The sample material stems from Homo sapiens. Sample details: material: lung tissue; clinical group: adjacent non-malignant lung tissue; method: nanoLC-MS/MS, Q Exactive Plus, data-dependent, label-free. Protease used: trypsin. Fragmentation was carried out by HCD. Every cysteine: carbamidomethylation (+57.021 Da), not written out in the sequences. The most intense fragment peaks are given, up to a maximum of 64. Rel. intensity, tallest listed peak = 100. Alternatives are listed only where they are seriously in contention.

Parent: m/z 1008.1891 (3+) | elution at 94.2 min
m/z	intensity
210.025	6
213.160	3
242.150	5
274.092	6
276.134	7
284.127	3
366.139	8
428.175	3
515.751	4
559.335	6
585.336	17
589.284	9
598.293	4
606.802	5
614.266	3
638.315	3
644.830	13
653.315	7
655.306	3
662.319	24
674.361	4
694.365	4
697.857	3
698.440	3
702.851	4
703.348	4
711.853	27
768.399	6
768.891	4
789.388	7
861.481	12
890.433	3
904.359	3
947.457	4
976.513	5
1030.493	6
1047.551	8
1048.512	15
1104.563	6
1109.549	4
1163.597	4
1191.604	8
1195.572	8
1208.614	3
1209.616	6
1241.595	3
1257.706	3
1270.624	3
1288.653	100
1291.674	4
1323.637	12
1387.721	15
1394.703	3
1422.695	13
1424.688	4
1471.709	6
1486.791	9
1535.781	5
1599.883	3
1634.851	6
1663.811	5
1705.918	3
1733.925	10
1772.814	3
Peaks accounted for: y5 at 585.336 | y7 +YI at 861.481 | y8 +D at 976.513 | y9 +A at 1047.551 | y10 +G at 1104.563 | y11 +S at 1191.604 | y12 +P at 1288.653 | y12(2+) at 644.830 | y13 +V at 1387.721 | y13(2+) at 694.365 | y14 +V at 1486.791 | y15 +I at 1599.883 | b5 at 559.335 | b6 +D at 674.361 | b7 +D at 789.388 | b8 +T at 890.433 | b9 +G at 947.457 | b10 +T at 1048.512 | b11 +F at 1195.572 | b11(2+) at 598.293 | b12 +Q at 1323.637 | b12(2+) at 662.319 | b13 +V at 1422.695 | b13(2+) at 711.853 | b14 +I at 1535.781 | b14(2+) at 768.399 | b15 +V at 1634.851 | b16 +V at 1733.925 | b10-H2O at 1030.493 | b10-H2O(2+) at 515.751 | b11-H2O(2+) at 589.284 | b12-H2O(2+) at 653.315 | b13-H2O(2+) at 702.851 | b13-NH3(2+) at 703.348 | a13 at 1394.703 | a16 at 1705.918 | int. VI at 213.160 | int. FQ at 276.134 | int. PSGAD at 428.175
Sequences that fit:
1. RAFAIDDTGTFQVIVVPSGADYIPALER isolated at M+1, probability 90%
Mods: none
Calculated monoisotopic mass: 3020.5607 Da
Intensity explained: 80%
Source protein: Collagen alpha-6(VI) chain (COL6A6, A6NMZ7)
Position in protein: 1908-1935
Species: Homo sapiens
Measured neutral mass: 3021.545 Da (M+1 peak)